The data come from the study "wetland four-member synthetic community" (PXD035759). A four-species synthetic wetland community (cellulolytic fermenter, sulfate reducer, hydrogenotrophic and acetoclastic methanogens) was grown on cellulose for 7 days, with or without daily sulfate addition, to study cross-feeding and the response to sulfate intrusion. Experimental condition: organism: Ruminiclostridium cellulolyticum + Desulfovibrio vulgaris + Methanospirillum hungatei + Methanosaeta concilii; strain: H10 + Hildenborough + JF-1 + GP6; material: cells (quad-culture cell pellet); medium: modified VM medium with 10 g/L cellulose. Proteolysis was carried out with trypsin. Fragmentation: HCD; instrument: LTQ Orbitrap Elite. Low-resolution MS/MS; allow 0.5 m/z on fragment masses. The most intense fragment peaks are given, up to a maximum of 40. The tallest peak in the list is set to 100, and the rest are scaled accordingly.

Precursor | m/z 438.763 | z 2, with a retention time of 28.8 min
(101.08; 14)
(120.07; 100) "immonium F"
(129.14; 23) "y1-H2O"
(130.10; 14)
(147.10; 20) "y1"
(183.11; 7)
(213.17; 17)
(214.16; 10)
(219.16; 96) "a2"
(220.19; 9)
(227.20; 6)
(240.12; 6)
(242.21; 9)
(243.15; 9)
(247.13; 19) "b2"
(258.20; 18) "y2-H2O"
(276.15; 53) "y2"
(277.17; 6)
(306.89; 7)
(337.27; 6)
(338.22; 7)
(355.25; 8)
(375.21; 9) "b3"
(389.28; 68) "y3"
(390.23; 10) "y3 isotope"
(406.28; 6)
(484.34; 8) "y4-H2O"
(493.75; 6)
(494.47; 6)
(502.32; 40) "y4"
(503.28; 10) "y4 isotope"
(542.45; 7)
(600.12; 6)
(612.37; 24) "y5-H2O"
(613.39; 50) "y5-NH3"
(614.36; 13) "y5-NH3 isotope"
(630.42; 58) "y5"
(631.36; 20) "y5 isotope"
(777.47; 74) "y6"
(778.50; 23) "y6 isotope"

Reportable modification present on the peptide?
No reportable modification.

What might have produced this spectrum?
VFQILEK, probability 99%

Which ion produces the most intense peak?
The ion at m/z 120.07 is immonium F, corresponding to the immonium ion of phenylalanine.

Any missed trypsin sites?
Missed sites: 0.

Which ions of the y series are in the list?
y1, y2, y3, y4, y5 and y6.